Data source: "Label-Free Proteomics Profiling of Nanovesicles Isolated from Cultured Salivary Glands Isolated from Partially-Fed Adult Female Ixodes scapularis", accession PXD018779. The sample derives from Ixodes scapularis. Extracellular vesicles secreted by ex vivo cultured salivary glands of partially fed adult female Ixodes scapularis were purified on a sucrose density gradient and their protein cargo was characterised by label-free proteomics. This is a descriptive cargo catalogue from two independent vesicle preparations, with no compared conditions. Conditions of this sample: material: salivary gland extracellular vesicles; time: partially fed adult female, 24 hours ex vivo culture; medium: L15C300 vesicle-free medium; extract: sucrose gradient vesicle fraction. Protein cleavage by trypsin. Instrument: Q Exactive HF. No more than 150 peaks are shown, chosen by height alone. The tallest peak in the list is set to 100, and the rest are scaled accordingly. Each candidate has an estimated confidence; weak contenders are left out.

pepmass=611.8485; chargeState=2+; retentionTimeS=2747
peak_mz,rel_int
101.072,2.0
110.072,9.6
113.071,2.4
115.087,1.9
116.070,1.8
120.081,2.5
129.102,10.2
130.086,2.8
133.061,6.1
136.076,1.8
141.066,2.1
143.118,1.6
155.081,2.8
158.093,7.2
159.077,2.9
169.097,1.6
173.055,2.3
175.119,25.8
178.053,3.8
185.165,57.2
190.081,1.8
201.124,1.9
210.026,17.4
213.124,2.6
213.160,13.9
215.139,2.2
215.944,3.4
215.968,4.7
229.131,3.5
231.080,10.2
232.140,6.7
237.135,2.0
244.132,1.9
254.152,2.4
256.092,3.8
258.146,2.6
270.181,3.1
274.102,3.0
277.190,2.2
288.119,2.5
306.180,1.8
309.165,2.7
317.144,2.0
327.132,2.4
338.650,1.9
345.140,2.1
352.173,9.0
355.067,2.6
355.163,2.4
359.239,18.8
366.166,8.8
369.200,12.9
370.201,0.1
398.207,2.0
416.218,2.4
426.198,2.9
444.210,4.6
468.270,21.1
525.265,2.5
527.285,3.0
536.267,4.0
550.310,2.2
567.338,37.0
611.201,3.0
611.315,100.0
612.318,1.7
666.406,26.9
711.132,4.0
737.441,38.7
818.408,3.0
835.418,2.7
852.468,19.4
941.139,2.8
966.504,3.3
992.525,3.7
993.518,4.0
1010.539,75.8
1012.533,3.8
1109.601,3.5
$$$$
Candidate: LVGTDAVVVHGR - 0.99
Modified residues: none | Chemical formula: C53H91N17O16 | Matched intensity: 58% | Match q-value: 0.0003 | Neutral mass: 1221.682 Da
Peak labels: imm. H = 110.072, internal GT-H2O = 141.066, y1-NH3 = 158.093, internal GT = 159.077, y1 = 175.119, a2 = 185.165, b2 = 213.160, y2 = 232.140, internal VH = 237.135, internal GTD-H2O = 256.092, internal VGT = 258.146, b3 = 270.181, internal GTD = 274.102, internal TDA = 288.119, internal GTDA = 345.140, y3-NH3 = 352.173, y3 = 369.200, y3 M+1 = 370.201, y4 = 468.270, y5-NH3 = 550.310, y5 = 567.338, y6 = 666.406, y7 = 737.441, y8 = 852.468, y10-H2O = 992.525, y10-NH3 = 993.518, y10 = 1010.539, y11 = 1109.601